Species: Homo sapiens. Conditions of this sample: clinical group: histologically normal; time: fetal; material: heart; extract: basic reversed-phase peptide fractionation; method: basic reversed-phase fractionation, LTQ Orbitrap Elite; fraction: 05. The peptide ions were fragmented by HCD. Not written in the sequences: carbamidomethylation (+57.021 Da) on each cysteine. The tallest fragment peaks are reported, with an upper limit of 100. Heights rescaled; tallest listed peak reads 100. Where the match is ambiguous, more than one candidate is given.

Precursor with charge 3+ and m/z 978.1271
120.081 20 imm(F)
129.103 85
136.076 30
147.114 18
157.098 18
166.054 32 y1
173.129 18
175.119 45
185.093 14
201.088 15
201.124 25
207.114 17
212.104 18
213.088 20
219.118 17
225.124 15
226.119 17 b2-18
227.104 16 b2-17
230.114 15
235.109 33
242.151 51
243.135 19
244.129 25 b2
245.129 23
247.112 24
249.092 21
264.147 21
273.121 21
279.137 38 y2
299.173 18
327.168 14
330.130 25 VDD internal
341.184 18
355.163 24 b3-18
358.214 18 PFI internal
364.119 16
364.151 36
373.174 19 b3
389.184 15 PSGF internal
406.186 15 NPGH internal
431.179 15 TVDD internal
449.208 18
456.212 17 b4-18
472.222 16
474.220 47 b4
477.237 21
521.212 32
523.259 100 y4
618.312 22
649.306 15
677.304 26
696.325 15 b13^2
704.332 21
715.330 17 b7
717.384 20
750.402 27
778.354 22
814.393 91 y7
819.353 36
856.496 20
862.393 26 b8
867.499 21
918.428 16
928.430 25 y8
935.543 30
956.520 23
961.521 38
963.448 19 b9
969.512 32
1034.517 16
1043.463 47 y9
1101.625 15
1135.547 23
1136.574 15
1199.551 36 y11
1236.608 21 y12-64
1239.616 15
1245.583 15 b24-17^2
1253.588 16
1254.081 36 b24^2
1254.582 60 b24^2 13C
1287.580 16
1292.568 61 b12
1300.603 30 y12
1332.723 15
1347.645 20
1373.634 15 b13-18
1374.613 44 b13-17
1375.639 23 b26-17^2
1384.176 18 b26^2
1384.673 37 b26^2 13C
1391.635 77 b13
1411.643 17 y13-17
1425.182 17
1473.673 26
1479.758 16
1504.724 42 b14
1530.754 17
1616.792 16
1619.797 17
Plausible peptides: {"DKETPSGFTVDDVIQTGVDNPGHPFIM(ox)": 0.99}
Elemental formula: C128H194N32O45S
Calculated mass: 2931.3597 Da
Error: -0.1 ppm
Bond coverage: 18 of 26
From protein: Creatine kinase M-type (CKM, P06732)
Location: 44-70
Taxon: Homo sapiens
Precursor neutral mass: 2931.359 Da
Stretches of unproven order: D1-K2, P5-G7, V10-D12, G17-V18, P21-H23